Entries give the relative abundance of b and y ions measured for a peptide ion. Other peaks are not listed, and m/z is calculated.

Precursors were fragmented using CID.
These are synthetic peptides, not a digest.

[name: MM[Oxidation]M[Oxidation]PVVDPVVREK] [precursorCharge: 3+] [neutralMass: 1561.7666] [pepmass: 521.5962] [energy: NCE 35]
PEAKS
(279.083 : 12) [b2];
(364.227 : 100) [y6++];
(421.740 : 10) [y7++];
(426.119 : 7) [b3];
(432.257 : 2) [y3];
(471.274 : 3) [y8++];
(531.325 : 12) [y4];
(569.335 : 20) [y10++];
(622.240 : 10) [b5];
(630.393 : 5) [y5];
(642.853 : 51) [y11++];
(644.317 : 8) [b11++];
(708.838 : 2) [b12++];
(716.370 : 13) [y12++];
(721.308 : 6) [b6];
(727.446 : 18) [y6];
(836.335 : 22) [b7];
(842.473 : 5) [y7];
(941.541 : 2) [y8]

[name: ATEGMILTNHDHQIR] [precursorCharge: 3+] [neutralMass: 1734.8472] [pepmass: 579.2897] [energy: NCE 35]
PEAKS
(173.092 : 2) [b2];
(403.207 : 1) [y6++];
(416.262 : 1) [y3];
(460.228 : 3) [y7++];
(490.197 : 3) [b5];
(510.752 : 15) [y8++];
(553.320 : 10) [y4];
(567.294 : 17) [y9++];
(603.281 : 2) [b6];
(623.836 : 33) [y10++];
(689.356 : 14) [y11++];
(716.365 : 2) [b7];
(717.867 : 67) [y12++];
(782.388 : 100) [y13++];
(832.912 : 4) [y14++]

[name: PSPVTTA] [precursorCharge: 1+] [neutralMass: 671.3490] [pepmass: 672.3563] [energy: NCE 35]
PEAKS
(282.145 : 2) [b3];
(292.150 : 3) [y3];
(381.213 : 29) [b4];
(482.261 : 19) [b5];
(488.271 : 100) [y5];
(575.304 : 5) [y6];
(583.309 : 23) [b6]

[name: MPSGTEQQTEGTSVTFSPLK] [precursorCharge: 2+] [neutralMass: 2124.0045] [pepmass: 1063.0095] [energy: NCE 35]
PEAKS
(357.250 : 8) [y3];
(444.282 : 21) [y4];
(474.202 : 5) [b5];
(583.309 : 5) [y11++];
(591.350 : 13) [y5];
(603.244 : 8) [b6];
(633.832 : 3) [y12++];
(692.398 : 45) [y6];
(731.303 : 13) [b7];
(761.891 : 5) [y14++];
(791.466 : 16) [y7];
(826.412 : 11) [y15++];
(859.361 : 24) [b8];
(876.936 : 11) [y16++];
(878.498 : 39) [y8];
(905.447 : 16) [y17++];
(948.963 : 16) [y18++];
(960.409 : 11) [b9];
(979.546 : 18) [y9];
(997.489 : 61) [y19++];
(1036.567 : 100) [y10];
(1089.452 : 16) [b10];
(1146.473 : 5) [b11];
(1165.610 : 47) [y11];
(1247.521 : 8) [b12];
(1266.658 : 68) [y12];
(1394.716 : 26) [y13];
(1433.621 : 8) [b14];
(1522.775 : 26) [y14];
(1534.669 : 5) [b15];
(1651.817 : 13) [y15];
(1681.737 : 5) [b16];
(1752.865 : 5) [y16];
(1768.769 : 5) [b17];
(1809.886 : 3) [y17];
(1896.919 : 8) [y18]

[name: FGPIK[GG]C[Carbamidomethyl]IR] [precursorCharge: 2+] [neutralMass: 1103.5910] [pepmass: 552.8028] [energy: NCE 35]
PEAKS
(175.119 : 2) [y1];
(288.203 : 2) [y2];
(302.150 : 1) [b3];
(415.234 : 2) [b4];
(448.234 : 13) [y3];
(450.758 : 100) [y6++];
(479.269 : 17) [y7++];
(657.372 : 7) [b5];
(690.372 : 18) [y4];
(803.456 : 3) [y5];
(817.403 : 1) [b6];
(900.508 : 4) [y6];
(930.487 : 5) [b7];
(957.530 : 1) [y7]

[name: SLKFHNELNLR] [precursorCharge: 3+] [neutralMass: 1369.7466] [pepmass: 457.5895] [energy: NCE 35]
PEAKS
(175.119 : 12) [y1];
(201.123 : 14) [b2];
(238.647 : 2) [b4++];
(258.169 : 3) [y4++];
(288.203 : 10) [y2];
(307.176 : 9) [b5++];
(322.690 : 3) [y5++];
(329.218 : 8) [b3];
(364.198 : 35) [b6++];
(379.711 : 14) [y6++];
(402.246 : 32) [y3];
(428.719 : 59) [b7++];
(448.241 : 30) [y7++];
(476.287 : 8) [b4];
(485.261 : 7) [b8++];
(515.330 : 44) [y4];
(521.775 : 42) [y8++];
(542.283 : 2) [b9++];
(585.823 : 100) [y9++];
(598.825 : 6) [b10++];
(613.346 : 23) [b5];
(642.365 : 15) [y10++];
(644.373 : 18) [y5];
(758.416 : 14) [y6];
(895.474 : 3) [y7]

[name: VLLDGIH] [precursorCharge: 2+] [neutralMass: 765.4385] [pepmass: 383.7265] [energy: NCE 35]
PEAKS
(213.160 : 41) [b2];
(326.182 : 7) [y3];
(334.192 : 1) [y6++];
(441.209 : 12) [y4];
(554.293 : 100) [y5];
(667.377 : 5) [y6]

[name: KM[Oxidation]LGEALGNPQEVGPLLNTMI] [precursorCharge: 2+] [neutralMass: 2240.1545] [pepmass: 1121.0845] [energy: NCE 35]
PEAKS
(759.407 : 17) [b7];
(801.454 : 25) [y7];
(858.475 : 58) [y8];
(882.472 : 8) [b17++];
(930.471 : 67) [b9];
(939.493 : 17) [b18++];
(957.544 : 25) [y9];
(990.017 : 50) [b19++];
(1055.537 : 33) [b20++];
(1086.586 : 8) [y10];
(1155.583 : 8) [b11];
(1284.625 : 25) [b12];
(1311.698 : 67) [y12];
(1383.694 : 100) [b13];
(1440.715 : 25) [b14];
(1482.762 : 17) [y14];
(1595.846 : 8) [y15];
(1650.852 : 17) [b16];
(1763.936 : 8) [b17]

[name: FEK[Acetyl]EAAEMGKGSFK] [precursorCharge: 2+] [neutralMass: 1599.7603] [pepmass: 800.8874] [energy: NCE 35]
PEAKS
(277.118 : 5) [b2];
(294.181 : 7) [y2];
(381.213 : 4) [y3];
(438.235 : 21) [y4];
(442.221 : 4) [y8++];
(447.224 : 39) [b3];
(513.258 : 4) [y10++];
(518.226 : 3) [b9++];
(566.330 : 7) [y5];
(576.266 : 12) [b4];
(577.779 : 3) [y11++];
(623.351 : 36) [y6];
(647.304 : 10) [b5];
(654.300 : 6) [b12++];
(662.832 : 100) [y12++];
(718.341 : 25) [b6];
(727.835 : 13) [b13++];
(754.392 : 50) [y7];
(847.383 : 14) [b7];
(883.434 : 47) [y8];
(954.471 : 64) [y9];
(978.424 : 13) [b8];
(1025.508 : 83) [y10];
(1035.445 : 4) [b9];
(1154.551 : 60) [y11];
(1163.540 : 5) [b10];
(1220.562 : 5) [b11];
(1307.594 : 9) [b12];
(1324.657 : 15) [y12];
(1453.699 : 1) [y13];
(1454.662 : 21) [b13]

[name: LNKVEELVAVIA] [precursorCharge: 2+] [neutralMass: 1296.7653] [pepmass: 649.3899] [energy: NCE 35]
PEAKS
(203.139 : 11) [y2];
(302.207 : 3) [y3];
(356.229 : 7) [b3];
(373.245 : 12) [y4];
(455.298 : 3) [b4];
(463.271 : 2) [b8++];
(472.313 : 5) [y5];
(498.790 : 29) [b9++];
(535.826 : 2) [y10++];
(548.324 : 100) [b10++];
(584.340 : 11) [b5];
(585.397 : 8) [y6];
(592.848 : 4) [y11++];
(604.866 : 88) [b11++];
(713.383 : 8) [b6];
(714.440 : 4) [y7];
(826.467 : 14) [b7];
(843.482 : 3) [y8];
(925.535 : 50) [b8];
(942.551 : 1) [y9];
(996.572 : 22) [b9];
(1070.646 : 1) [y10];
(1095.641 : 65) [b10]

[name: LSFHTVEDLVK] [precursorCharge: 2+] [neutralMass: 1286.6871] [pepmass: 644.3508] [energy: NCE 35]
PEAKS
(246.181 : 5) [y2];
(359.265 : 27) [y3];
(470.759 : 65) [y8++];
(474.292 : 18) [y4];
(485.251 : 20) [b4];
(544.293 : 67) [y9++];
(586.298 : 15) [b5];
(587.809 : 52) [y10++];
(603.335 : 20) [y5];
(685.367 : 8) [b6];
(702.403 : 40) [y6];
(803.451 : 100) [y7];
(814.409 : 12) [b7];
(929.436 : 38) [b8];
(940.510 : 38) [y8];
(1042.520 : 22) [b9];
(1087.578 : 8) [y9];
(1141.589 : 27) [b10]